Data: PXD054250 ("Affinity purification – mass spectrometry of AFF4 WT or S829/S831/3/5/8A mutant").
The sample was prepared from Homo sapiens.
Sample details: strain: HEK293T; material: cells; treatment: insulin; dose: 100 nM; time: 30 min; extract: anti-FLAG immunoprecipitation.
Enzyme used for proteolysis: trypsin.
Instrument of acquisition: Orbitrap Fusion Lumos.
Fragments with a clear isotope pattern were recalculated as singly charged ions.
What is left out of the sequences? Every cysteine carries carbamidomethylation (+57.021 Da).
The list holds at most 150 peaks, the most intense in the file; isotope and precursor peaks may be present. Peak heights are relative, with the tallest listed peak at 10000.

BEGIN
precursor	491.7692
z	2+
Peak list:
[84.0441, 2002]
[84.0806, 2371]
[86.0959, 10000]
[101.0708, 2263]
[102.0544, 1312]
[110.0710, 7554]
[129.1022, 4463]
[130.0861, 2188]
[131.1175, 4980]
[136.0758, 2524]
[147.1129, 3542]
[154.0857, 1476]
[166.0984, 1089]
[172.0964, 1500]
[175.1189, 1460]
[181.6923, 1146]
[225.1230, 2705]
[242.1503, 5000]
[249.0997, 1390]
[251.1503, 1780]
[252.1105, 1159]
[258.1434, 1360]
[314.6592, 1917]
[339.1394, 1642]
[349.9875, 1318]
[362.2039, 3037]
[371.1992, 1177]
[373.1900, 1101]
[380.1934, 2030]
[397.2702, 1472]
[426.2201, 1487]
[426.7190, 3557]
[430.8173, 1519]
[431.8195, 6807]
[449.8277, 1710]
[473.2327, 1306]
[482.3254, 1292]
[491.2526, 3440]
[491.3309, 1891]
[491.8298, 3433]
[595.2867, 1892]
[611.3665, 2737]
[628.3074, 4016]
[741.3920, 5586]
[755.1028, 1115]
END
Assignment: LQLHESQK
Chance of being right: 65%
Neutral mass: 981.524 Da
Assigned peaks: 84.0441 -> imm. E-H2O | 84.0806 -> imm. K-NH3 | 86.0959 -> imm. L/I | 101.0708 -> imm. Q | 102.0544 -> imm. E | 110.0710 -> imm. H | 129.1022 -> y1-H2O+ | 130.0861 -> y1-NH3+ | 147.1129 -> y1+ | 225.1230 -> b2-NH3+ | 242.1503 -> b2+ | 251.1503 -> int LH | 258.1434 -> y2-NH3+ | 314.6592 -> y5++ | 362.2039 -> y3+ | 371.1992 -> y6++ | 380.1934 -> int LHE | 426.2201 -> y7-H2O++ | 426.7190 -> y7-NH3++ | 473.2327 -> y4-H2O+ | 628.3074 -> y5+ | 741.3920 -> y6+